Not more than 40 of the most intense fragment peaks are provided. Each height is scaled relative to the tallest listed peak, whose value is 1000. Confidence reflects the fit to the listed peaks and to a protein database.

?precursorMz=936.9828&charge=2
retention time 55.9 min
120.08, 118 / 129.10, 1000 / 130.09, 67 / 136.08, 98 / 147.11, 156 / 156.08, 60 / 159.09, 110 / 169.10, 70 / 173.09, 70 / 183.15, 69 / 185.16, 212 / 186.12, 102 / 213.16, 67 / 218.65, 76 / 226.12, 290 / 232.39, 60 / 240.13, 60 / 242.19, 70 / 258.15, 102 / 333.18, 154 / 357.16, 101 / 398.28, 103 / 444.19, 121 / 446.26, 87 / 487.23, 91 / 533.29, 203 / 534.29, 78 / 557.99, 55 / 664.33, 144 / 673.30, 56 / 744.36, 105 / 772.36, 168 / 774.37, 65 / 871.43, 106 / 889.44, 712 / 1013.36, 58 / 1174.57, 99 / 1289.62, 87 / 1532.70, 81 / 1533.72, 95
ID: VIKGWDEGVPQMSLGEK (confidence 0.99)
Modifications: none | Molecular formula: C83H133N21O26S | Explained intensity: 77% | Bond coverage: 11 of 16 | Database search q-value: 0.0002
Fragment ions: 147.11: y1, 333.18: y3, 446.26: y4, 533.29: y5, 664.33: y6, 889.44: y8, 1174.57: y11, 1289.62: y12, 1532.70: y14, 213.16: b2, 398.28: b4, 129.10: y1-H2O, 130.09: y1-NH3, 258.15: y2-H2O, 774.37: y7-H2O, 871.43: y8-H2O, 185.16: a2, 186.12: internal KG, 226.12: internal PQ, 242.19: internal IK, 357.16: internal PQM, 444.19: internal PQMS, 487.23: internal KGWD, 159.09: imm(W)

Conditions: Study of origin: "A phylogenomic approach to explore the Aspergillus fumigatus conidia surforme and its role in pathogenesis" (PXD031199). Enzymatic digestion was performed using trypsin. Acquired on Q Exactive HF.